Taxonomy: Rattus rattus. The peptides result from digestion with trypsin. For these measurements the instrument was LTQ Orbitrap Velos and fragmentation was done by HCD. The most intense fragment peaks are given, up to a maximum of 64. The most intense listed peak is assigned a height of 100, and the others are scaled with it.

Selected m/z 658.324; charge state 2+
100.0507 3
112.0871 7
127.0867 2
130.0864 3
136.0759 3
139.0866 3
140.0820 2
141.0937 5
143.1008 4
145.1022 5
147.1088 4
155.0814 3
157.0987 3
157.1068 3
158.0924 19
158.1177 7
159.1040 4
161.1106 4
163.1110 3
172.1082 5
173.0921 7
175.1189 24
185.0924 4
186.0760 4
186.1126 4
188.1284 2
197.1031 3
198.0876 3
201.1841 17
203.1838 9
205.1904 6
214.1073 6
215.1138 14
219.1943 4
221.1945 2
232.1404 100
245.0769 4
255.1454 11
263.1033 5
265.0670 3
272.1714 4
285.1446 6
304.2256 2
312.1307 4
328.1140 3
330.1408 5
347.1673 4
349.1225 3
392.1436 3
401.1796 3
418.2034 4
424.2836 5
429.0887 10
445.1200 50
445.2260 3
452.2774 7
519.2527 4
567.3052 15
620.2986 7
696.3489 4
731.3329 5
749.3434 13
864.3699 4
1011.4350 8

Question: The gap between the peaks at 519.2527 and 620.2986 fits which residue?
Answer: Subtraction gives 101.0459, which matches the residue mass of threonine (T) (101.0477).

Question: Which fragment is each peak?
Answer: 175.12 y1; 232.14 y2; 347.17 y3; 418.20 y4; 519.25 y5; 620.30 y6; 749.34 y7; 864.37 y8; 452.28 b1; 567.31 b2; 696.35 b3; 157.11 y1-H2O; 158.09 y1-NH3; 215.11 y2-NH3; 330.14 y3-NH3; 401.18 y4-NH3; 731.33 y7-H2O; 424.28 a1; 155.08 internal TA-H2O; 173.09 internal TA; 245.08 internal DE; 112.09 immonium R-NH3

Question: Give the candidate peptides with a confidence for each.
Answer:
  [iTRAQ8plex]-FDETTADGR: 0.99